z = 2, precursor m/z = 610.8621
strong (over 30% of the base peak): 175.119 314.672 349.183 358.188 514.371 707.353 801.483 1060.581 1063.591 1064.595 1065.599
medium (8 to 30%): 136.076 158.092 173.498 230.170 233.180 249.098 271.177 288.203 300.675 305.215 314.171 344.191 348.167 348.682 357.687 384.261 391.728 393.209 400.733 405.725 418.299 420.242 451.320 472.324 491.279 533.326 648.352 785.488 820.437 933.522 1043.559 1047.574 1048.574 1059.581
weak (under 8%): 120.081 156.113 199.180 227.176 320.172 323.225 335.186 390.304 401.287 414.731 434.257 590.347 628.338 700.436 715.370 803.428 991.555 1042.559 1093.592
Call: (+304.21)-DTADILLR - 0.99
Mods: a TMTpro tag on the N-terminus
Monoisotopic mass: 1219.7097 Da
Mass error: -0.0 ppm
Cleavages seen: 6 of 7
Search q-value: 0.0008
Source protein: Spire2 protein (Spire2, B2RYF2)
Residues: 67-74
Taxon: Rattus norvegicus
Order not shown by the fragments: A3-D4
Peak annotations:
y_1: 175.119
y_2: 288.203
y_3: 401.287
y_4: 514.371
y_6: 700.436
y_7: 801.483
b_1: 420.242
b_4: 707.353
b_5: 820.437
b_6: 933.522
y_1-NH3: 158.092
y_2-NH3: 271.177
y_3-NH3: 384.261
cleaved tag: 305.215

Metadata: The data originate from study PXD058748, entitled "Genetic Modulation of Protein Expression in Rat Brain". The sample was obtained from Rattus norvegicus. Experimental condition: material: whole brain. The proteins were cleaved with trypsin. Recorded with HCD fragmentation (instrument: Orbitrap Fusion).